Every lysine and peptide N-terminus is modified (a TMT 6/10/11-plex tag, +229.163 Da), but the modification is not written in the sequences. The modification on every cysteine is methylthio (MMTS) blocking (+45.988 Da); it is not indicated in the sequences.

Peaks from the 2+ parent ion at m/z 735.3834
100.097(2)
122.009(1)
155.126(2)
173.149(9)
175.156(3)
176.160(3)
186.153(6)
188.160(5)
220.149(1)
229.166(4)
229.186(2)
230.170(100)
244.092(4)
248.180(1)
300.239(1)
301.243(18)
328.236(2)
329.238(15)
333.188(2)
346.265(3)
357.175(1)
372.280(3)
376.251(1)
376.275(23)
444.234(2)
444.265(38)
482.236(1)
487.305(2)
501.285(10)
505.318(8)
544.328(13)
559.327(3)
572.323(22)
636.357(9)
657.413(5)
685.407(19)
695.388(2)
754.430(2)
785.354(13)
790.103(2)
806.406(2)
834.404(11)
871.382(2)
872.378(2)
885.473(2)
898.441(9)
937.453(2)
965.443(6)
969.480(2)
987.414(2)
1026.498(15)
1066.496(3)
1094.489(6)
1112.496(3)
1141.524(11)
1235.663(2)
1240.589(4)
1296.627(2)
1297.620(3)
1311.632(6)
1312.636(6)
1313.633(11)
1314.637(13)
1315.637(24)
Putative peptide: VDGALCMEK, 0.99
Modified residues: only the fixed ones
Elemental formula: C56[13C]8H110N12[15N]2O18S3
Theoretical neutral mass: 1468.7494 Da
Intensity explained: 72%
Backbone bonds with an ion: 8 of 8
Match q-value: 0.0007
Peak assignments: 376.28 (y1); 505.32 (y2); 636.36 (y3); 785.35 (y4); 898.44 (y5); 969.48 (y6); 1026.50 (y7); 1141.52 (y8); 329.24 (b1); 444.27 (b2); 501.29 (b3); 572.32 (b4); 685.41 (b5); 834.40 (b6); 965.44 (b7); 1094.49 (b8); 487.31 (y2-H2O); 301.24 (a1); 544.33 (a4); 657.41 (a5); 806.41 (a6); 937.45 (a7); 1066.50 (a8); 244.09 (int. DGA); 357.18 (int. DGAL); 230.17 (intact tag)

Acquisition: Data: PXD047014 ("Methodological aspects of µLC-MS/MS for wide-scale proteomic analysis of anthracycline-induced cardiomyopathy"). The sample material stems from Oryctolagus cuniculus. The study tests whether microflow LC-MS/MS can replace nanoflow LC-MS/MS for deep TMT-based proteomics, applied to rabbit left ventricular myocardium from severe daunorubicin-induced cardiomyopathy. Three daunorubicin-treated and three saline control rabbits were TMT-labelled, pooled, and analysed after 1D or 2D (high-pH fractionation) separation. Cleavage enzyme: trypsin. The measurements used Q Exactive as the mass spectrometer and HCD for fragmentation.